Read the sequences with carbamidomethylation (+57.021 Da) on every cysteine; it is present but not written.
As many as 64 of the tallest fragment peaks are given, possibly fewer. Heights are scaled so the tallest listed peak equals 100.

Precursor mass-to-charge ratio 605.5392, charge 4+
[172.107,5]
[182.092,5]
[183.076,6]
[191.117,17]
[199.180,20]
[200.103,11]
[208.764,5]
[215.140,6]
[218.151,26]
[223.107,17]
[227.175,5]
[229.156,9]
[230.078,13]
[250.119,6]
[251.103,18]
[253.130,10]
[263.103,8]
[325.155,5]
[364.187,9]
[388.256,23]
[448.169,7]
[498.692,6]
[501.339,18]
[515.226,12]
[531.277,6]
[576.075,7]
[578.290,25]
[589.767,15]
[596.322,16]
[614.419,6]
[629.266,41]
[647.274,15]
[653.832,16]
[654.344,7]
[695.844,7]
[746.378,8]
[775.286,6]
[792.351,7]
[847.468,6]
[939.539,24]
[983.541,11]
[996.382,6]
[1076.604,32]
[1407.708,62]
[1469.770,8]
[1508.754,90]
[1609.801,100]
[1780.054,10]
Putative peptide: QAAFDNYTTTDDHGMHIIGLAK
Match probability: 99%
Runners-up: n/a
Modified residues: none
Molecular formula: C105H159N29O35S
Calculated mass: 2418.1274 Da
Mass error: +0.1 ppm
Matched intensity: 71%
Bond coverage: 13 of 21
Precursor neutral mass: 2418.128 Da
Peak identities: 172.107 a2, 182.092 b2-H2O, 183.076 b2-NH3, 199.180 int(II-CO), 200.103 b2, 218.151 y2, 227.175 int(II), 230.078 int(DN), 253.130 b3-H2O, 263.103 int(FD), 388.256 y4, 501.339 y5, 515.226 b5-H2O, 596.322 y11^2+, 614.419 y6, 629.266 b6-H2O, 647.274 b6, 653.832 y12^2+, 695.844 y13-NH3^2+, 939.539 y9, 1076.604 y10, 1407.708 y13, 1508.754 y14, 1609.801 y15

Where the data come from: The biological source of the sample is Flavobacterium johnsoniae. Sample details: strain: CJ1827 (streptomycin-resistant derivative of ATCC 17061); material: cell lysate; medium: Casitone Yeast Extract (CYE); extract: anti-GFP co-immunoprecipitation after DSSO cross-linking. Digestion protease: trypsin. Data acquired on Q Exactive Plus. Where isotope peaks gave a fragment's charge, it was converted to its singly charged m/z.